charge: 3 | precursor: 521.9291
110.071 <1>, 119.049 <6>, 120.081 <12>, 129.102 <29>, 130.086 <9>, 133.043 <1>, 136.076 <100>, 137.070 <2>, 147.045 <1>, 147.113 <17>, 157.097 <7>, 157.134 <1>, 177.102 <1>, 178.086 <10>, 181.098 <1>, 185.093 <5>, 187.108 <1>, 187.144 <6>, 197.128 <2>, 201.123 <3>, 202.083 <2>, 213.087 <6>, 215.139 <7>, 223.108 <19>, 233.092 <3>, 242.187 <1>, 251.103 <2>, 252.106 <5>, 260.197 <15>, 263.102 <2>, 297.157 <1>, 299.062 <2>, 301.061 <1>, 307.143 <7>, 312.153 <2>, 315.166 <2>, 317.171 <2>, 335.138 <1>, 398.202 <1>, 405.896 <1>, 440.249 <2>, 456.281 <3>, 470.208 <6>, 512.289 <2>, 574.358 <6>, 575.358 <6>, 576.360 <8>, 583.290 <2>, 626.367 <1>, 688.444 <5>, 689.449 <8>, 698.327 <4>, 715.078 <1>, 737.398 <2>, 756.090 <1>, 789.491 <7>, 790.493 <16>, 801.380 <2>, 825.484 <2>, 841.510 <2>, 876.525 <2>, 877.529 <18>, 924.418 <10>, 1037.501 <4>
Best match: SPDVKLPEDIYC[Carbamidomethyl]K (firm)
PTMs: carbamidomethylation on C12 | Monoisotopic mass: 1562.7650 Da | Precursor mass error: +0.3 ppm | Matched intensity: 51% | Backbone bonds with an ion: 8 of 12 | Measured neutral mass: 1562.765 Da | Order not fixed by the main ion series: S1-P2, D3-K5, P7-E8
Labelled peaks: 129.10: y1-H2O, 130.09: y1-NH3, 133.04: Imm-C(cam), 136.08: Imm-Y, 147.11: y1, 157.10: a2, 185.09: b2, 213.09: PD internal, 242.19: KL internal, 307.14: y2, 440.25: PDVK internal, 456.28: DVKL internal, 470.21: y3, 583.29: y4, 698.33: y5, 924.42: y7, 1037.50: y8

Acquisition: Recorded for this sample: organism: Helicobacter pylori. Cleaved with trypsin.